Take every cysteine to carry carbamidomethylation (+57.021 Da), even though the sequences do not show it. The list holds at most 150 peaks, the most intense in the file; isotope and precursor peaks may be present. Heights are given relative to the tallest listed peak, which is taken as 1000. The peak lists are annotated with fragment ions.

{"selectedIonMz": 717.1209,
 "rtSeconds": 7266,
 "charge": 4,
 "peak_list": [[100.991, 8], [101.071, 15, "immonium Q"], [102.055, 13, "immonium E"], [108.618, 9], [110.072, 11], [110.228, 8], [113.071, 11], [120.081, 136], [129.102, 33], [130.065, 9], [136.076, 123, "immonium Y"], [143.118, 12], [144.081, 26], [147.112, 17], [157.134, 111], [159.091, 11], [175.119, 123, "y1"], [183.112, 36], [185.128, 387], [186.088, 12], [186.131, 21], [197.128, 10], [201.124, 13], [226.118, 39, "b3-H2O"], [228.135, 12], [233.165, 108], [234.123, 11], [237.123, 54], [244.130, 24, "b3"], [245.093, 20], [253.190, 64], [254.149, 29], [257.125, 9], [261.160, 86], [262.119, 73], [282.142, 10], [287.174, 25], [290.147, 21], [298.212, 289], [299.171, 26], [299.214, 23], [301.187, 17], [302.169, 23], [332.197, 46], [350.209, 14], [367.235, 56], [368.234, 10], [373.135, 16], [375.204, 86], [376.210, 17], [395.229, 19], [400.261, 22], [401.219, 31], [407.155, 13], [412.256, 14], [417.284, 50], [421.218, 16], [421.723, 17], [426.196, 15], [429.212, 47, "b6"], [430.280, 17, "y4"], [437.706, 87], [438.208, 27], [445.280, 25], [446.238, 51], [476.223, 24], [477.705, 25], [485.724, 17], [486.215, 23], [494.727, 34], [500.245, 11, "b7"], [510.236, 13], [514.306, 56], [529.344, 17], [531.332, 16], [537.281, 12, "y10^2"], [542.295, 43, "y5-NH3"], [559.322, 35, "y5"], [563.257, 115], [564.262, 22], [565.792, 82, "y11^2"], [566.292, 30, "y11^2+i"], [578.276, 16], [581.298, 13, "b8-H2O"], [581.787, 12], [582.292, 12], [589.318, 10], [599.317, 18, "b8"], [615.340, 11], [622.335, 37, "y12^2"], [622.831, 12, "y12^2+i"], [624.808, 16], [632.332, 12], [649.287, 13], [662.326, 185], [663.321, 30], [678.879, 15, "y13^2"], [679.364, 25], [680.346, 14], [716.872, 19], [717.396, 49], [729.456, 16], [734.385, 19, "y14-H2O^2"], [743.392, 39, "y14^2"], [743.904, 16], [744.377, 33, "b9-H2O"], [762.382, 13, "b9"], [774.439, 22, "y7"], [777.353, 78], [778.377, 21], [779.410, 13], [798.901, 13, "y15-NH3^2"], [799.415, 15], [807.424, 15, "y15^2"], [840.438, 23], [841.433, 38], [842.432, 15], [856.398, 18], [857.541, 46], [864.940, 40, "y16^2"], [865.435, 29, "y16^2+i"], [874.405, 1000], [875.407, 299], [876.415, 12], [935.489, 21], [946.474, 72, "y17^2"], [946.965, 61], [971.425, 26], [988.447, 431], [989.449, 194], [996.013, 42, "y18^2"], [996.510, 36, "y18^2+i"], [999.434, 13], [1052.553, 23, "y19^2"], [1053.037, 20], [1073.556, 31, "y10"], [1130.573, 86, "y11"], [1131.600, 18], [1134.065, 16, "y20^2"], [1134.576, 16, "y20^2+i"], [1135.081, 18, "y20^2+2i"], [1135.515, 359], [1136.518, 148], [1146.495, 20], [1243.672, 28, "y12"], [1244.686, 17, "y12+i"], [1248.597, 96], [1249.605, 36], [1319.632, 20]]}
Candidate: GSVAGGAVYLVYDQELLGPSDKSEAALR
Match probability: 0.99
Formula: C126H201N33O43
Monoisotopic mass: 2864.4556 Da
Matched intensity: 17%
Bonds covered: 18 of 27
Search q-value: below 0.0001
Source protein: MICOS complex subunit MIC13 (Micos13, Q8R404)
Protein positions: 15-42
Taxon: Mus musculus
Neutral mass: 2864.454 Da
Probably co-isolated: LALFNPDVSWDR/2 at m/z 716.86, with 185.128 (b2) | 290.147 (y2) | 298.212 (b3) | 445.280 (b4) | 476.223 (y3) | 563.257 (y4) | 662.326 (y5) | 777.353 (y6) | 874.405 (y7) | 988.447 (y8) | 1135.515 (y9) | 1248.597 (y10) | 1319.632 (y11)

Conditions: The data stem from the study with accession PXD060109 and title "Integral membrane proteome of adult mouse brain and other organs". The sample was taken from Mus musculus. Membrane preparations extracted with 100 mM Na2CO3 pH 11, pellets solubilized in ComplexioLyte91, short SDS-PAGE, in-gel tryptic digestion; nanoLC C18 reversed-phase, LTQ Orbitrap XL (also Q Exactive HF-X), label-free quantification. Recorded for this sample: genotype: wild type; material: heart; extract: integral membrane fraction (carbonate-extracted); time: adult. The peptides come from proteins digested with trypsin.